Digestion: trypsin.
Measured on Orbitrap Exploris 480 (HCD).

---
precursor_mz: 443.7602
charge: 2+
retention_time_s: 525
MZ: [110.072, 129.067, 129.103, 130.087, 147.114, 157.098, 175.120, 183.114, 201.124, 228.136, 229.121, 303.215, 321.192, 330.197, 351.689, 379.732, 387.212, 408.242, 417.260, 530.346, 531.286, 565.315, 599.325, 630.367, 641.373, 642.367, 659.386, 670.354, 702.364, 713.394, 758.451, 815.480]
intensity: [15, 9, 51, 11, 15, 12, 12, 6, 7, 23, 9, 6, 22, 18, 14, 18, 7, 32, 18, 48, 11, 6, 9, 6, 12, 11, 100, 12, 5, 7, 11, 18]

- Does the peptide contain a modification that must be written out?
  No, none.

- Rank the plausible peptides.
    AGVEINRK: secure

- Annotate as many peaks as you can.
  129.067 [b2]; 129.103 [y1-H2O]; 130.087 [y1-NH3]; 147.114 [y1]; 157.098 [int GV]; 201.124 [int VE-CO]; 228.136 [b3]; 229.121 [int VE]; 303.215 [y2]; 321.192 [y5-H2O^2+]; 330.197 [y5^2+]; 379.732 [y6^2+]; 408.242 [y7^2+]; 417.260 [y3]; 530.346 [y4]; 641.373 [y5-H2O]; 642.367 [y5-NH3]; 659.386 [y5]; 758.451 [y6]; 815.480 [y7]